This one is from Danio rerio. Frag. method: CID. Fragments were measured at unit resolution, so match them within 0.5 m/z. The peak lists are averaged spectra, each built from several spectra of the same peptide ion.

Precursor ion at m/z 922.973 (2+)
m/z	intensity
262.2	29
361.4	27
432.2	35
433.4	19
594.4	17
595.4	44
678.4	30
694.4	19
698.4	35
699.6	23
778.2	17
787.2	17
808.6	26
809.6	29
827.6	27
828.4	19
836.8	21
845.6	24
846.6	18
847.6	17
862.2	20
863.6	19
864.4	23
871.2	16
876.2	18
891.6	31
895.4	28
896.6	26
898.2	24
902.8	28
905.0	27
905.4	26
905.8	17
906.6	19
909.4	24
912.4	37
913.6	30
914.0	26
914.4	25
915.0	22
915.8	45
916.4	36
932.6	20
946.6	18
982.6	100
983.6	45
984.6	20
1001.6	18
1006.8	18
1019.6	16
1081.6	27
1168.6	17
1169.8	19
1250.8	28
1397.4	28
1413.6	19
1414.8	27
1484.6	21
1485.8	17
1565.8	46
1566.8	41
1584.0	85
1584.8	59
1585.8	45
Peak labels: y2 +SR 262.2, y3 +V 361.4, y4 +A 432.2, y5 +Y 595.4, y6 +V 694.4, y7 +N 808.6, y8 +S 895.4, y9 +S 982.6, y10 +V 1081.6, y11 +S 1168.6, b8 863.6, b12 1250.8, b13 +Y 1413.6, b15 +AV 1584.0, b8-H2O 845.6, b9-H2O 932.6, b10-H2O 1019.6, b15-H2O 1565.8, prec-H2O^2 914.0, y9 iso1 983.6, b15-H2O iso1 1566.8, b15 iso1 1584.8
Top candidate: SVTELFSVSSNVYAVSR
Certainty: 0.99
Alternatives: none in contention
Matched intensity: 43%
Bonds covered: 10 of 16
Residues whose order the peaks leave open: S1-F6, S16-R17